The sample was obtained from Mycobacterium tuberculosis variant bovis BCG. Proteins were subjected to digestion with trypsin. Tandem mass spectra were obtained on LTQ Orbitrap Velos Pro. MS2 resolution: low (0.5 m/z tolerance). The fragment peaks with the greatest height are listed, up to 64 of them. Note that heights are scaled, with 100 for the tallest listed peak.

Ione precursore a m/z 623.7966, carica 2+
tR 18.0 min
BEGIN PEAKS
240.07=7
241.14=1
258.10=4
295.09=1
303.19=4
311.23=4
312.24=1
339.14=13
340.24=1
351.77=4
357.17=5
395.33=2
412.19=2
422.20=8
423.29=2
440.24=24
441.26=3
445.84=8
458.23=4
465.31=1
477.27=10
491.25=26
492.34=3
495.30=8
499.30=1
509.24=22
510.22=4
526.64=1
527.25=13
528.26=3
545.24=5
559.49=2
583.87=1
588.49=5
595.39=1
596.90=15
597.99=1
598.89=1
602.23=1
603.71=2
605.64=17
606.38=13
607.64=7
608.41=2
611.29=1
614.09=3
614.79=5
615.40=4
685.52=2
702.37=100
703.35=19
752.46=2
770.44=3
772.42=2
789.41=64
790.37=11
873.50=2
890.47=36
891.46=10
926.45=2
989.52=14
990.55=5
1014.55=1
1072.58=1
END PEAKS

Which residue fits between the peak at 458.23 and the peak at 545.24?
The two peaks differ by 87.01; this matches serine (S), residue mass 87.03.

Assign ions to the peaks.
303.19: y2; 477.27: y3; 702.37: y5; 351.77: y5^2+; 789.41: y6; 395.33: y6^2+; 890.47: y7; 445.84: y7^2+; 989.52: y8; 495.30: y8^2+; 559.49: y9^2+; 258.10: b2; 357.17: b3; 458.23: b4; 545.24: b5; 770.44: b7; 240.07: b2-H2O; 339.14: b3-H2O; 440.24: b4-H2O; 527.25: b5-H2O; 926.45: b8-H2O; 614.79: p-H2O^2+; 703.35: y5 iso1; 790.37: y6 iso1; 891.46: y7 iso1; 990.55: y8 iso1

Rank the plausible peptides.
EQVTSPQC[+71.0371]QR
Match confidence: 0.90